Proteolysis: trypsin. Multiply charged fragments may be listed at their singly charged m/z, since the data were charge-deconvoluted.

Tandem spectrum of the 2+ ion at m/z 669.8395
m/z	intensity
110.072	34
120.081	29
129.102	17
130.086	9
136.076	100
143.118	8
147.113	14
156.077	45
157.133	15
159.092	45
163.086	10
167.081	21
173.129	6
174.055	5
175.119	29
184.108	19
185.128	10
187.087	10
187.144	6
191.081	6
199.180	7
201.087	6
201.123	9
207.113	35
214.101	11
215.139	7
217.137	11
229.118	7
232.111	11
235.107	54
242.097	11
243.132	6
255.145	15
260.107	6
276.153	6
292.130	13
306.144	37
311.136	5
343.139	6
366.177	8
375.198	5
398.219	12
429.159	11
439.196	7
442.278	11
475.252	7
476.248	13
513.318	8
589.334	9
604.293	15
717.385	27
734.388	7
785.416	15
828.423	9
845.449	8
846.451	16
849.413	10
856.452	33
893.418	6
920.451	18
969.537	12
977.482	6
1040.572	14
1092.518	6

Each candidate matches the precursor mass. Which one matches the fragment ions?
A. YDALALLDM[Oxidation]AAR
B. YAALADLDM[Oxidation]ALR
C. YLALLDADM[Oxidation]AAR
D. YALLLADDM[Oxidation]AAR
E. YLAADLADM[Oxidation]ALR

(B)
The b and y ions that match come to 1 for A, 6 for B, 1 for C, 2 for D and 2 for E.

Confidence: 99%
Annotated peaks: Imm-Y = 136.08, y1 = 175.12, a2 = 207.11, b2 = 235.11, b3 = 306.14, y4-CH4SO = 442.28, y6 = 734.39, y7-CH4SO = 785.42, y7 = 849.41, y8-CH4SO = 856.45, y8 = 920.45, y9-CH4SO = 969.54, y10-CH4SO = 1040.57